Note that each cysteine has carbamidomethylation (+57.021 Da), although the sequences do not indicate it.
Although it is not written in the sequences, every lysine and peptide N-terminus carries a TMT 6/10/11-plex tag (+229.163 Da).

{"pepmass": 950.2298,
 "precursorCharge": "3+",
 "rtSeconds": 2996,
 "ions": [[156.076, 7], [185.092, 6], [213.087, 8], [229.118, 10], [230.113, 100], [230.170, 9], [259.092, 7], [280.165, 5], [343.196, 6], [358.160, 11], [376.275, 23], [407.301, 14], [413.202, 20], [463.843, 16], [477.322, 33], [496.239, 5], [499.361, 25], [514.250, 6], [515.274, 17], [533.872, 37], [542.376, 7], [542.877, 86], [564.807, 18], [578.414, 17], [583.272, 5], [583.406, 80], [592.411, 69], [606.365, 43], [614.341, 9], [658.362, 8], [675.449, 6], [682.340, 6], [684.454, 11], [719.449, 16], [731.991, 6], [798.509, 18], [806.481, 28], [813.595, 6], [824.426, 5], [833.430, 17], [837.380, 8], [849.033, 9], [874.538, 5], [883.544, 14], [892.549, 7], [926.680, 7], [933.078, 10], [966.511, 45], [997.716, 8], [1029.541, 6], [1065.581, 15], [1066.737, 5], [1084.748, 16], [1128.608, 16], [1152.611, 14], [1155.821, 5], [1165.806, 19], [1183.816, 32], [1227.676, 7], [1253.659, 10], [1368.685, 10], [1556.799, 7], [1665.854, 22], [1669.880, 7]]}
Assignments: 376.275 -> y1 +K | 477.322 -> y2 +T | 606.365 -> y3 +E | 719.449 -> y4 +I | 806.481 -> y5 +S | 966.511 -> y6 +C | 1065.581 -> y7 +V | 1152.611 -> y8 +S | 1253.659 -> y9 +T | 1368.685 -> y10 +D | 1665.854 -> y13 +PSL | 833.430 -> y13++ | 813.595 -> b3 +KLI | 407.301 -> b3++ | 926.680 -> b4 +I | 463.843 -> b4++ | 997.716 -> b5 +A | 499.361 -> b5++ | 1084.748 -> b6 +S | 542.877 -> b6++ | 1183.816 -> b7 +V | 592.411 -> b7++ | 684.454 -> b9++ +PS | 798.509 -> b11++ +LD | 849.033 -> b12++ +T | 892.549 -> b13++ +S | 824.426 -> y13-H2O++ | 1066.737 -> b6-H2O | 533.872 -> b6-H2O++ | 1165.806 -> b7-H2O | 583.406 -> b7-H2O++ | 675.449 -> b9-H2O++ | 731.991 -> b10-H2O++ | 883.544 -> b13-H2O++ | 933.078 -> b14-H2O++ | 1155.821 -> a7 | 185.092 -> PS internal | 229.118 -> LD internal | 413.202 -> PSLD internal | 514.250 -> PSLDT internal | 230.170 -> intact tag
What it could be:
#1 KLIIASVPSLDTSVCSIETK [80%]
#2 KLIIASVPSLDTSVCSLETK [20%]
The I/L forms fit the peaks equally well.
Precursor neutral mass: 2847.668 Da

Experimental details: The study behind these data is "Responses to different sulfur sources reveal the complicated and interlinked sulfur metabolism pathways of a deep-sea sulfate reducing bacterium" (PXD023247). The sample material stems from Oceanidesulfovibrio marinus. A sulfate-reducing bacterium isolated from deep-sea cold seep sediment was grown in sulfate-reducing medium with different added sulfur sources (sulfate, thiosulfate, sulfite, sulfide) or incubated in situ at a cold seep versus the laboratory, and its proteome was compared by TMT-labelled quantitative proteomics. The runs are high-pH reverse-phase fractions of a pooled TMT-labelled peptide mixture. Sample conditions: run type: fraction series; strain: CS1; material: cells. Proteolytic enzyme: trypsin. Instrument: Q Exactive Plus, HCD.